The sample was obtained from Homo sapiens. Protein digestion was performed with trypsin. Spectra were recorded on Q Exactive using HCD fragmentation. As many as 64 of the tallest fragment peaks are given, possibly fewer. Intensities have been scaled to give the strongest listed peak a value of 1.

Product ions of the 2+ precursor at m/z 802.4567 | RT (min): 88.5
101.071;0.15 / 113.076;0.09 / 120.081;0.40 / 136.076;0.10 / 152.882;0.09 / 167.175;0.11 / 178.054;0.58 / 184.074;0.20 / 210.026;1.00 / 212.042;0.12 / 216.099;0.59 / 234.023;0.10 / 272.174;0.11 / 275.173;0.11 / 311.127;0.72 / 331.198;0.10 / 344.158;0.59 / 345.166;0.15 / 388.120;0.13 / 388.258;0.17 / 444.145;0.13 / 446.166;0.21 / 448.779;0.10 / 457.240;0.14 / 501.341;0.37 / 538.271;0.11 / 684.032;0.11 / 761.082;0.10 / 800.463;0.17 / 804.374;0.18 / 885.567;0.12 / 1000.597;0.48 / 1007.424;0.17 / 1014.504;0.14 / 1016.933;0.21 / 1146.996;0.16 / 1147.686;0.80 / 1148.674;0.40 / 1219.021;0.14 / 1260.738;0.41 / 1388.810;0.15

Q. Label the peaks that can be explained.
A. 275.173 y2, 388.258 y3, 501.341 y4, 885.567 y8, 1000.597 y9, 1147.686 y10, 1260.738 y11, 1388.810 y12, 216.099 b2, 344.158 b3, 457.240 b4, 101.071 imm. Q, 120.081 imm. F

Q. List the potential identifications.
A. SQQLFDSALLLLQK, confident

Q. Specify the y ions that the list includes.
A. y2, y3, y4, y8, y9, y10, y11 and y12.